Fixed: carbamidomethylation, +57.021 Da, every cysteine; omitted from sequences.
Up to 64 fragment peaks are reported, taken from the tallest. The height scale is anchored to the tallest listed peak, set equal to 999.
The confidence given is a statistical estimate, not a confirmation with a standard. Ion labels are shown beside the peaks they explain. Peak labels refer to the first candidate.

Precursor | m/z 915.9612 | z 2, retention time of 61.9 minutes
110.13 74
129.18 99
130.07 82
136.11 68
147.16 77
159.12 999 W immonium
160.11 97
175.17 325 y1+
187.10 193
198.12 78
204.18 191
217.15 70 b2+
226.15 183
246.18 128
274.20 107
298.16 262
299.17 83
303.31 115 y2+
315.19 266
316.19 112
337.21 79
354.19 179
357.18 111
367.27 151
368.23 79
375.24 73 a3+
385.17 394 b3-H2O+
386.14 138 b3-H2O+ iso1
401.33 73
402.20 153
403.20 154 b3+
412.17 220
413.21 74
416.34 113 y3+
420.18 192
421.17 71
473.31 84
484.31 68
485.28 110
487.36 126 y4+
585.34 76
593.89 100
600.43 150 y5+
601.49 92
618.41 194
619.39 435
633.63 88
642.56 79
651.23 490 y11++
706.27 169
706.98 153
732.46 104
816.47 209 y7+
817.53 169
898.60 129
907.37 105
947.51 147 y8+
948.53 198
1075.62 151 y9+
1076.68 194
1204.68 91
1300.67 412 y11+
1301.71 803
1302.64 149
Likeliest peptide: ESWQPQQMSELALKR
Certainty: 99%
Formula: C79H127N23O25S
Precursor mass error: -0.9 ppm
Explained intensity: 37%
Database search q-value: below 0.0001

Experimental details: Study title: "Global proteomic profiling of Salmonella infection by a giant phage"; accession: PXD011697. Material from Salmonella phage SPN3US was analysed. Digestion: trypsin. Acquisition was done on Orbitrap Fusion Lumos. Fragments were measured at unit resolution, so match them within 0.5 m/z.